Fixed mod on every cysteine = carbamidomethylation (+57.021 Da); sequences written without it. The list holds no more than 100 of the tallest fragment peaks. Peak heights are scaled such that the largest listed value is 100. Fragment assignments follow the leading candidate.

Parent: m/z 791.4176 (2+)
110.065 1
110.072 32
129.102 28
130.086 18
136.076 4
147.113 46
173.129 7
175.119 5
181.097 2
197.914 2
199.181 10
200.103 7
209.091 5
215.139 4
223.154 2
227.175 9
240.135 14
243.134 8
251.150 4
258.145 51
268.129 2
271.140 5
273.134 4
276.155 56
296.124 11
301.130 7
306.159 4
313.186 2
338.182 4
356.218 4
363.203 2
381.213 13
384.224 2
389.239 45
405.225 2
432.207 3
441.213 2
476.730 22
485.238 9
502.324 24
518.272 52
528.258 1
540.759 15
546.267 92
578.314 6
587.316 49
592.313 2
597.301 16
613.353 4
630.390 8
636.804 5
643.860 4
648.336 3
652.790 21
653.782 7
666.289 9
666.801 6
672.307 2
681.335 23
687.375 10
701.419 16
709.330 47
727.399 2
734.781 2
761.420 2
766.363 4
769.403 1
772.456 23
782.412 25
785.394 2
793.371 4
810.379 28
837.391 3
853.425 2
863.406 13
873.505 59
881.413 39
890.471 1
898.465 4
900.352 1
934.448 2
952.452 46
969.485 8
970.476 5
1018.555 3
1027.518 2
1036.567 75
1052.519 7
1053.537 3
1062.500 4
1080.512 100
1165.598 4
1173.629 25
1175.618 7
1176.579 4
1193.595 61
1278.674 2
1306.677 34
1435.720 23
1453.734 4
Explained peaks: 147.113: y1 +K; 276.155: y2 +E; 389.239: y3 +L; 502.324: y4 +L; 701.419: y6 +AQ; 772.456: y7 +A; 873.505: y8 +T; 1036.567: y9 +Y; 1173.629: y10 +H; 587.316: y10++; 643.860: y11++ +L; 687.375: y12++ +S; 209.091: b2 +[Gln->pyro-Glu]-QP; 296.124: b3 +S; 546.267: b5 +LH; 709.330: b6 +Y; 810.379: b7 +T; 881.413: b8 +A; 441.213: b8++; 952.452: b9 +A; 476.730: b9++; 1080.512: b10 +Q; 540.759: b10++; 1193.595: b11 +L; 597.301: b11++; 1306.677: b12 +L; 1435.720: b13 +E; 129.102: y1-H2O; 130.086: y1-NH3; 258.145: y2-H2O; 613.353: y5-NH3; 1018.555: y9-H2O; 578.314: y10-H2O++; 528.258: b5-H2O; 863.406: b8-H2O; 432.207: b8-H2O++; 934.448: b9-H2O; 1062.500: b10-H2O; 1176.579: b11-NH3; 181.097: a2; 268.129: a3; 518.272: a5; 681.335: a6; 853.425: a8; 1052.519: a10; 1165.598: a11; 782.412: prec-H2O++; 199.181: LL-CO internal; 200.103: AQ internal; 215.139: LE-CO internal; 223.154: LH-CO internal; 227.175: LL internal; 243.134: LE internal; 251.150: LH internal; 271.140: AAQ internal; 273.134: HY-CO internal; 301.130: HY internal; 313.186: AQL internal; 338.182: SLH internal; 356.218: LLE internal; 384.224: AAQL internal; 110.072: Imm-H; 136.076: Imm-Y
Best hit: [Gln->pyro-Glu]-QPSLHYTAAQLLEK (high, 99%)
Modified residues: cyclisation to pyroglutamate on the N-terminus; Theoretical neutral mass: 1580.8199 Da; Error: +0.5 ppm; Intensity explained: 88%; Bonds covered: 12 of 13; Protein match: Ras GTPase-activating-like protein IQGAP3 (IQGAP3, Q86VI3); Position in protein: 1532-1545

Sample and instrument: The sample was taken from Homo sapiens. Digestion: trypsin. The experiment used HCD for fragmentation.